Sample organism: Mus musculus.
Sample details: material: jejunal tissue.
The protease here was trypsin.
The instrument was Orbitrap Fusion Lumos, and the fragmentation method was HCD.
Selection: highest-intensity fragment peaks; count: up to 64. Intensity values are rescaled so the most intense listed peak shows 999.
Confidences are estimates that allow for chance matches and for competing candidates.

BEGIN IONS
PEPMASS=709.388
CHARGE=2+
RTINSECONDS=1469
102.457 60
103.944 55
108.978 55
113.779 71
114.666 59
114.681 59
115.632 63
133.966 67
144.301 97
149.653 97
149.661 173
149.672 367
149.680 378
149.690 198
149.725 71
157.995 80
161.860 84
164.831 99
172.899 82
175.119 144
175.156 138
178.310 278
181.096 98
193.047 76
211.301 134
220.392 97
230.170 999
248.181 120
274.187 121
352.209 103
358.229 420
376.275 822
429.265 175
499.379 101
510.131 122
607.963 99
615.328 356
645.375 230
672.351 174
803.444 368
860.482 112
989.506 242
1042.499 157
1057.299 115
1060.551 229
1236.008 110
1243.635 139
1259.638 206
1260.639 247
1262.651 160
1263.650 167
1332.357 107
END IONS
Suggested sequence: [TMT6plex]-QAGEGPSADK[TMT6plex], near certain
Elemental formula: C54[13C]8H102N14[15N]2O21 | Calculated monoisotopic mass: 1416.7615 Da | Bond coverage: 5 of 9 | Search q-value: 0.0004 | Protein match: Polymeric immunoglobulin receptor (Pigr, O70570) | Precursor neutral mass: 1416.761 Da | Termini: one end was not made by the enzyme
Fragment ions: 376.275 = y1; 803.444 = y6; 989.506 = y8; 1060.551 = y9; 358.229 = b1; 429.265 = b2; 615.328 = b4; 672.351 = b5; 1042.499 = b9; 230.170 = cleaved tag